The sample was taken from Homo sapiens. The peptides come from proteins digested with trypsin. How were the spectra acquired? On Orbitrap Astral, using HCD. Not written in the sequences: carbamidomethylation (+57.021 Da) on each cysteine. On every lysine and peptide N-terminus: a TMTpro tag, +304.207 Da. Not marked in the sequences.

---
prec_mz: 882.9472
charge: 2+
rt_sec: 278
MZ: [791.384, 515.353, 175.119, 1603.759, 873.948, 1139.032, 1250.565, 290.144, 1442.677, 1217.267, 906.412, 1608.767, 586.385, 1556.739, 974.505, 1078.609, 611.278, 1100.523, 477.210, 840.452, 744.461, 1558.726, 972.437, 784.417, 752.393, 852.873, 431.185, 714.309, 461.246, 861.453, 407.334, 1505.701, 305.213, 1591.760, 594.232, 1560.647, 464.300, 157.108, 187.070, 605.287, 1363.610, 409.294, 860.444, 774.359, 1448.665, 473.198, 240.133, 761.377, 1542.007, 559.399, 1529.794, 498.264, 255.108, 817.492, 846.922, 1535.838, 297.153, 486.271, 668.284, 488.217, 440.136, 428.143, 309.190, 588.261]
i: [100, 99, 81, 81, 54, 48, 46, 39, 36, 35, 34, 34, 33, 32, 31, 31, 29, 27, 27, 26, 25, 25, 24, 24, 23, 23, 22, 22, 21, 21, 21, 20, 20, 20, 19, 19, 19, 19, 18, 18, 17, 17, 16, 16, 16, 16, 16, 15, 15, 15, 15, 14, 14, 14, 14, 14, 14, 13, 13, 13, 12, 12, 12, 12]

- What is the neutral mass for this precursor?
  It is 1763.880 Da, since (m/z − 1.00728) × 2 gives that value.

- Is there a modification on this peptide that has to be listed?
  No.

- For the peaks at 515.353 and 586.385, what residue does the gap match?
  The match is alanine (A): gap 71.032, residue mass 71.037.

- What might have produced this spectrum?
  PLAGTDDSVVSEDR
Chance of being right: 99%
Other possibilities: -

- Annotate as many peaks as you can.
  157.11 y1-H2O, 175.12 y1, 290.14 y2, 305.21 intact tag, 515.35 b2, 586.39 b3, 588.26 y5-NH3, 605.29 y5, 744.46 b5, 774.36 y7-NH3, 791.38 y7, 873.95 precursor-H2O 2+, 906.41 y8, 974.51 b7, 1363.61 y13